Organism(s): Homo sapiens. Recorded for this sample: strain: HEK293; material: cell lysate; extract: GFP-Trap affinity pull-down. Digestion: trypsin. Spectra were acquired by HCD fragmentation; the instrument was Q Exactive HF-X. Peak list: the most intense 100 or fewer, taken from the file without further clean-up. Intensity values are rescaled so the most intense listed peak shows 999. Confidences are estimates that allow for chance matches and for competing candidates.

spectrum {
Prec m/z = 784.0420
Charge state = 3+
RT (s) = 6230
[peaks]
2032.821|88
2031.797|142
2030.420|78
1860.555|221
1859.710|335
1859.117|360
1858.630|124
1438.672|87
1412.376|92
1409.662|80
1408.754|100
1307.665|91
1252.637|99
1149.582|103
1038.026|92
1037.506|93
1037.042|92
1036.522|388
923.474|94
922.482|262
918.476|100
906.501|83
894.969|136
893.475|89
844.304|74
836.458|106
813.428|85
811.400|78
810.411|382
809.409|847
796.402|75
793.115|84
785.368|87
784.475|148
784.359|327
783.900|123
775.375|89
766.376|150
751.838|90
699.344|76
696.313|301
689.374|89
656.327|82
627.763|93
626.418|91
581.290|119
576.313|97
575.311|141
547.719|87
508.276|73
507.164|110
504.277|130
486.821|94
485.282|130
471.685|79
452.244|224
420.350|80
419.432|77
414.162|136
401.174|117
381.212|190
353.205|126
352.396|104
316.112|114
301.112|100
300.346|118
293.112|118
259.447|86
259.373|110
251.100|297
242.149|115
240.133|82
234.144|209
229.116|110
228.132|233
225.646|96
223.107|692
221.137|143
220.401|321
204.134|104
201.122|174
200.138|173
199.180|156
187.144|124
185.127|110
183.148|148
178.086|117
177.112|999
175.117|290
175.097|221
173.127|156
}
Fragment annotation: y2 +SK (234.144), y3 +F (381.212), y4 +A (452.244), y5 +E (581.290), y6 +D (696.313), y7 +I (809.409), y8 +I (922.482), y9 +N (1036.522), y10²⁺ +I (575.311), y12 +SA (1307.665), b2 +SY (251.100), b3 +Y (414.162), a2 (223.107), internal AND (301.112), internal DEA (316.112), y7 isotope (810.411)
Best candidate: SYYEANDVTSAINIIDEAFSK
Probability correct: 0.99
Mods: none
Elemental formula: C104H156N24O38
Mass error: +1.2 ppm
Source protein: General transcription factor 3C polypeptide 3 (GTF3C3, Q9Y5Q9)
Protein's organism: Homo sapiens
Observed mass: 2349.104 Da
Residues whose order the peaks leave open: S1-Y2, E4-T9, S10-A11, S20-K21